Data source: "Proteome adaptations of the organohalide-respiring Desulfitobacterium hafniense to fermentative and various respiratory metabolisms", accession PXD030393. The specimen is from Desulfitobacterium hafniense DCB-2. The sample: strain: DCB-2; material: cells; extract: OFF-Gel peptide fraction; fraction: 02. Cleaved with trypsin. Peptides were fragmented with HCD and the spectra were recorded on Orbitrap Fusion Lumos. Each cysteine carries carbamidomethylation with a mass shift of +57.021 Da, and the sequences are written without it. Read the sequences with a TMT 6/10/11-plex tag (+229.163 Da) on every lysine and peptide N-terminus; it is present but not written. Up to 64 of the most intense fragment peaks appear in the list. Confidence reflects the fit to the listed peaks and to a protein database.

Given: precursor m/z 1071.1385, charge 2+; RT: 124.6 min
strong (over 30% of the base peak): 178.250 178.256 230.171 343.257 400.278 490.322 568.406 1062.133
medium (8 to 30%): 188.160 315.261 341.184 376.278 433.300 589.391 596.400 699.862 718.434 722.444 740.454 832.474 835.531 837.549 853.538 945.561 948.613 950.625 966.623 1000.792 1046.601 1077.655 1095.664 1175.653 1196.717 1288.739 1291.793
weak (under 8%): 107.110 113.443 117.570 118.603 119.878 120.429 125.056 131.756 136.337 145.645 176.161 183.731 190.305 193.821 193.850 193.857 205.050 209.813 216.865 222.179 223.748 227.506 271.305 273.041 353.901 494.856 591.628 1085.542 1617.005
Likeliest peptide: LGP[Oxidation]VQLLETLNEVGGK (0.25); else something else (0.75)
Neutral mass: 2140.262 Da
Annotation: 230.171 [cleaved tag] | 490.322 [y3] | 343.257 [b1] | 400.278 [b2] | 1062.133 [parent-H2O(2+)] | 315.261 [a1] | 740.454 [b5] | 1288.739 [y10] | 835.531 [b6-H2O] | 853.538 [b6] | 589.391 [y4] | 1175.653 [y9] | 945.561 [y7] | 722.444 [b5-H2O] | 433.300 [y2] | 832.474 [y6] | 1077.655 [b8-H2O] | 341.184 [internal-P[Oxidation]VQ] | 966.623 [b7] | 376.278 [y1] | 1095.664 [b8] | 948.613 [b7-H2O] | 1046.601 [y8] | 718.434 [y5] | 1291.793 [b10-H2O] | 1196.717 [b9]